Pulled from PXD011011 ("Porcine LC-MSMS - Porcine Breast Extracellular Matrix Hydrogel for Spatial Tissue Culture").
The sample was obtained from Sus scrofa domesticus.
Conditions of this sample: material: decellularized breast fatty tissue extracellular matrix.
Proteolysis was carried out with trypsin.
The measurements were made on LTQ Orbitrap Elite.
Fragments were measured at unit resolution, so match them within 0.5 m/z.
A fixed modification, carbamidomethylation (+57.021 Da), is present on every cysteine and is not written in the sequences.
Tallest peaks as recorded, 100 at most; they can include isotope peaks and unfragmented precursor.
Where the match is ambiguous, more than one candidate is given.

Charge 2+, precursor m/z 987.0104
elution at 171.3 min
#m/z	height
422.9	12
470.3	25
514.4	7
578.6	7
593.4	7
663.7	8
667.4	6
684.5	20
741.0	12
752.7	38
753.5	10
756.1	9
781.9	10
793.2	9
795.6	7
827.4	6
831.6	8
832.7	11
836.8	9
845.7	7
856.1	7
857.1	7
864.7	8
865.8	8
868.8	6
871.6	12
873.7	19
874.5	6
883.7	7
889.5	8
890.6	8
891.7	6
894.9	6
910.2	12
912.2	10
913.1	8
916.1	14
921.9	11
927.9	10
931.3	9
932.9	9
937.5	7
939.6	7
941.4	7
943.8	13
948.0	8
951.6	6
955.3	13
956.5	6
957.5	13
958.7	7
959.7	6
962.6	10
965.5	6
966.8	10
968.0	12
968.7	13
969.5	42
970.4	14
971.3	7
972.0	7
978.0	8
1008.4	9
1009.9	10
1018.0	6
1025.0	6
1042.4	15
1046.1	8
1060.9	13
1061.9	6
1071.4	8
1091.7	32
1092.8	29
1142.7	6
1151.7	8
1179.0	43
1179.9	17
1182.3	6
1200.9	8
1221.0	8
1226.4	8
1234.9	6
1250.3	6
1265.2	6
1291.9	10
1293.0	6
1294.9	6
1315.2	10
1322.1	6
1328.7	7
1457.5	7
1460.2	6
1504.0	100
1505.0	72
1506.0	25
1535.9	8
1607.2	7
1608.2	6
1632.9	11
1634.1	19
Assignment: NILEPDISPYFGLFYGK (almost certain, 99%)
Theoretical neutral mass: 1971.9982 Da; Intensity explained: 38%; Bond coverage: 10 of 16; Termini: one end was not made by the enzyme; Stretches of unproven order: N1-I2, P5-D6, P9-Y10, G12-L13, Y15-K17
Ions assigned: 470.3 b(4) | 514.4 y(4) | 684.5 y(6) | 752.7 y(13)^2 | 795.6 b(7) | 831.6 y(7) | 864.7 b(8)-H2O or y(15)-H2O^2 | 873.7 y(15)^2 | 951.6 a(9) | 962.6 b(9)-NH3 | 1091.7 y(9) | 1142.7 b(10) | 1179.0 y(10) | 1179.9 y(10) M+1 | 1291.9 y(11) | 1293.0 y(11) M+1 | 1328.7 b(12)-H2O | 1504.0 y(13) | 1505.0 y(13) M+1 | 1607.2 b(14) | 1608.2 b(14) M+1 | 1632.9 y(14)